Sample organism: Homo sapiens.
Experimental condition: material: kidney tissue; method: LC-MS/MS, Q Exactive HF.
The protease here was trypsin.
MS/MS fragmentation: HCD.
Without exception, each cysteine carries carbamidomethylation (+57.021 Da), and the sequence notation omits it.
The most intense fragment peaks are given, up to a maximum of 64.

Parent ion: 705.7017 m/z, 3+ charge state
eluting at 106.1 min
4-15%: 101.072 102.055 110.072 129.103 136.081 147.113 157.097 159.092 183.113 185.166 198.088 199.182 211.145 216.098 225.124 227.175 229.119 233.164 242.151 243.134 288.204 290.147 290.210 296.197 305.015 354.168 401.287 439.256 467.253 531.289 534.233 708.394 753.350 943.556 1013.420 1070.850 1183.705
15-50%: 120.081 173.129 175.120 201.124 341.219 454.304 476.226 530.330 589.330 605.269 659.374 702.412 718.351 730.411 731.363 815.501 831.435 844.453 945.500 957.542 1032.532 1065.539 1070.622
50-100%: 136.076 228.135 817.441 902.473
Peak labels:
101.072  a1+
102.055  E immonium
110.072  H immonium
136.076  Y immonium
175.120  y1+
199.182  int(IL-CO)
216.098  a2+
225.124  int(EL-H2O)
227.175  int(IL)
243.134  int(EL)
288.204  y2+
401.287  y3+
530.330  y4+
534.233  b5-NH3+
605.269  b6-NH3+
659.374  y5+
718.351  b7-NH3+
730.411  y6+
817.441  y7+
831.435  b8-NH3+
902.473  b9-NH3+
945.500  y8+
1032.532  y9+
1065.539  b10-NH3+
Rank 1: QDAVHAILAYSQSAEELLR selected as M+1 (0.90)
Molecular formula: C92H148N26O31 | Monoisotopic mass: 2113.0804 Da | Intensity explained: 49% | Bond coverage: 9 of 18 | Species: Homo sapiens | Neutral mass: 2114.083 Da (M+1 peak) | Order not fixed by the main ion series: Q1-Y10